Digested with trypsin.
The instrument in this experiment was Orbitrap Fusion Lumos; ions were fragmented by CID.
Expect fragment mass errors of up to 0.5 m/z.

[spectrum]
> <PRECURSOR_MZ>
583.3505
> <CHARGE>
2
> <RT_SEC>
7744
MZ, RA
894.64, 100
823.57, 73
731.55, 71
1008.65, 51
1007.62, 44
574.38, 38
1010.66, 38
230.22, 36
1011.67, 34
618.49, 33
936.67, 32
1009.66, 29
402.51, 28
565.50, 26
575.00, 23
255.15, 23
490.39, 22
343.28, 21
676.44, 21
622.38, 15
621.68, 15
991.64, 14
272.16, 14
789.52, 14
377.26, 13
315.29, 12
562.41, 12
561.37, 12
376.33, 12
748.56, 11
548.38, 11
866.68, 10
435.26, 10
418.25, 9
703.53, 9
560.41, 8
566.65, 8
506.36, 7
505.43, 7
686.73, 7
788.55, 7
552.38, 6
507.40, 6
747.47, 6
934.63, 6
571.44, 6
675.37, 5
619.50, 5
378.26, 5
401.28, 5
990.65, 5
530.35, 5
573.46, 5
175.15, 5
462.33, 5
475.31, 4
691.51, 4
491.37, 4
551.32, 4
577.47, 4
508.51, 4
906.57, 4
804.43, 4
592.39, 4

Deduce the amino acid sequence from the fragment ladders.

Neutral mass 1164.686 Da (precursor m/z 583.3505, 2+).

We read the y series from the C-terminus, starting from water plus a proton (19.018):
y1 175.15: +156.13 = R
y2 272.16: +97.01 = P
y3 435.26: +163.10 = Y
y4 548.38: +113.12 = L/I
y5 676.44: +128.06 = Q
y6 823.57: +147.13 = F
Delta (MH+ - last y): 342.12 = L/I with the terminal +229.16

The b ions, taken from the N-terminus, build up from a proton (1.007):
b1 343.28: +342.27 = L/I with the terminal +229.16
b2 490.39: +147.11 = F
b3 618.49: +128.10 = Q
b4 731.55: +113.06 = L/I
b5 894.64: +163.09 = Y
b6 991.64: +97.00 = P
Between the last b ion and the whole peptide (MH+ - H2O): 156.04 = R

[TMT6plex]-LFQLYPR is the matched peptide, and its calculated mass is 1164.686 Da. The steps do not tell L from I, so the letters chosen there are not shown by the ladders.

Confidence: confident
Annotated peaks:
ion	m/z
y1	175.15
y2	272.16
y3	435.26
y4	548.38
y5	676.44
y6	823.57
b1	343.28
b2	490.39
b3	618.49
b4	731.55
b5	894.64
b6	991.64
y2-NH3	255.15
y3-NH3	418.25
y4-H2O	530.35
a1	315.29
a2	462.33
a4	703.53
parent-H2O++	574.38
b2 iso1	491.37
b3 iso1	619.50